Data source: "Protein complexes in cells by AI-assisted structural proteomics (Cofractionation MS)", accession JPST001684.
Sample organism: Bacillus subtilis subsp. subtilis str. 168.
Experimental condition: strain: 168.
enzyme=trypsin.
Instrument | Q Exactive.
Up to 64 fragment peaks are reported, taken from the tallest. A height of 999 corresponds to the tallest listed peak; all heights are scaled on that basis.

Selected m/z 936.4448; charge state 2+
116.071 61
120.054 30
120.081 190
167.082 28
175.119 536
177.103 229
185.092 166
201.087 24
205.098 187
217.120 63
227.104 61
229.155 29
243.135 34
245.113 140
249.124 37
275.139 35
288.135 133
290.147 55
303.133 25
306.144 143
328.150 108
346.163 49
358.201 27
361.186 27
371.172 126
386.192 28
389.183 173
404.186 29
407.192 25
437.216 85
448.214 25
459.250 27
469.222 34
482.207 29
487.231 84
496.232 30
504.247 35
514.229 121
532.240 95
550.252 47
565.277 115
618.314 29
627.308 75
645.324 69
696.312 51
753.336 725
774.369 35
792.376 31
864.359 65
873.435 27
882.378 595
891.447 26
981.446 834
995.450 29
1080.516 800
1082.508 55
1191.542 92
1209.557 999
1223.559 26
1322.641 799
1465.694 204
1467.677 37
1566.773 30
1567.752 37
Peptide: GFTTE(me)LEVVEGMQFDR
P(correct): 90%
Mods: methylation on E5; Precursor mass error: -1.1 ppm; Matched intensity: 86%; Bond coverage: 14 of 15; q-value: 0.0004; Precursor neutral mass: 1870.875 Da
Fragment matches:
120.081	imm. F
175.119	y1
177.103	a2
205.098	b2
217.120	TE(me)-CO internal
227.104	TE(me)-H2O internal
243.135	LE internal
245.113	TE(me) internal
249.124	FT internal
288.135	b3-H2O
290.147	y2
306.144	b3
328.150	TTE(me)-H2O internal
346.163	TTE(me) internal
386.192	E(me)LE internal
389.183	b4-H2O
407.192	b4
437.216	y3
532.240	b5-H2O
550.252	b5
565.277	y4
645.324	b6-H2O
696.312	y5
753.336	y6
774.369	b7-H2O
792.376	b7
864.359	y7-H2O
873.435	b8-H2O
882.378	y7
891.447	b8
981.446	y8
1080.516	y9
1191.542	y10-H2O
1209.557	y10
1322.641	y11
1465.694	y12